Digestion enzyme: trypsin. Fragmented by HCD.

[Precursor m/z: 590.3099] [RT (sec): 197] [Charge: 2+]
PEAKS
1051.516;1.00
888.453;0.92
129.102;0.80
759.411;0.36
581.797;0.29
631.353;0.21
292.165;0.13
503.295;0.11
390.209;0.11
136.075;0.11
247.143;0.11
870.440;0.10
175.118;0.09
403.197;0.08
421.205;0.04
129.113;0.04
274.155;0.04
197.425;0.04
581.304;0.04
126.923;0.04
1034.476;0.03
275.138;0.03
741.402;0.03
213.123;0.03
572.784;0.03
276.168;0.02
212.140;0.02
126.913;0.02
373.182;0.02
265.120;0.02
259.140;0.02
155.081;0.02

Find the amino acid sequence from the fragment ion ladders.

The neutral mass of the precursor (m/z 590.3099, 2+) is 1178.605 Da.

y ions read from the C-terminal end; the starting point is water plus a proton (19.018):
y1 175.118: +156.100 = R
y2 276.168: +101.050 = T
y3 390.209: +114.041 = N
y4 503.295: +113.086 = L/I
y5 631.353: +128.058 = Q
y6 759.411: +128.058 = Q
y7 888.453: +129.042 = E
y8 1051.516: +163.063 = Y
What remains between the final y ion and the whole peptide (MH+)? 128.10 = K

b series, read from the N-terminus, beginning at a proton (1.007):
b2 292.165: +291.158 = a gap that fits K + Y (order open)
b3 421.205: +129.040 = E

With a calculated mass of 1178.604 Da, KYEQQINTR is the matched peptide. Caveat: nothing in these steps tells L from I.

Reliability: 99%
Peak identities: 1051.516 -> y8, 888.453 -> y7, 759.411 -> y6, 581.797 -> precursor-NH3 2+, 631.353 -> y5, 292.165 -> b2, 503.295 -> y4, 390.209 -> y3, 136.075 -> imm Y, 870.440 -> y7-H2O, 175.118 -> y1, 403.197 -> b3-H2O, 421.205 -> b3, 129.113 -> imm R, 274.155 -> b2-H2O, 581.304 -> precursor-H2O 2+, 1034.476 -> y8-NH3, 275.138 -> b4 2+, 741.402 -> y6-H2O, 276.168 -> y2, 373.182 -> y3-NH3, 259.140 -> y2-NH3